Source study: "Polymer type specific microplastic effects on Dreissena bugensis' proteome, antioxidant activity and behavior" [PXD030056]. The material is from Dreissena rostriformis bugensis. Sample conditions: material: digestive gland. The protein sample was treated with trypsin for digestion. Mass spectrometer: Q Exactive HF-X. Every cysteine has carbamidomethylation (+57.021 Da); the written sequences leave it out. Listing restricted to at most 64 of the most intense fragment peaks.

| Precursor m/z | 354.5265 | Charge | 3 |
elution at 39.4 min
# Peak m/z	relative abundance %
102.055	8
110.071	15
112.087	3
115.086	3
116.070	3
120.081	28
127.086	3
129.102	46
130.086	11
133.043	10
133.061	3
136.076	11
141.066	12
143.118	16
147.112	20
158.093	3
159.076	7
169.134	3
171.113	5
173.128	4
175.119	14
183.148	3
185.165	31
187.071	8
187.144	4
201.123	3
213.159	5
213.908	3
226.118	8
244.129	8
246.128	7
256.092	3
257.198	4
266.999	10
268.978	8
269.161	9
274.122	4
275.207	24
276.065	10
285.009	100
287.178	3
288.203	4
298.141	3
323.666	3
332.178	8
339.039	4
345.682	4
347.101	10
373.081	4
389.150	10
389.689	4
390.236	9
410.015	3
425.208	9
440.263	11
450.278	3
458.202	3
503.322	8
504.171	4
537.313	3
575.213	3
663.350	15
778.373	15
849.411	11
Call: LVADCLDKK
Probability correct: 0.99
Could also be: none
Formula: C45H80N12O15S | Monoisotopic mass: 1060.5587 Da | Error: -1.0 ppm | Bonds covered: 7 of 8 | Observed mass: 1060.558 Da | Order taken from the database: L1-V2
Fragment annotation:
  129.102 y1-H2O+
  130.086 y1-NH3+
  133.043 imm C(cam)
  147.112 y1+
  185.165 a2+
  213.159 b2+
  257.198 y2-H2O+
  275.207 y2+
  323.666 y5-NH3++
  332.178 y5++
  347.101 internal ADC
  389.150 internal DCL
  389.689 y6++
  390.236 y3+
  425.208 y7++
  503.322 y4+
  504.171 internal DCLD
  663.350 y5+
  778.373 y6+
  849.411 y7+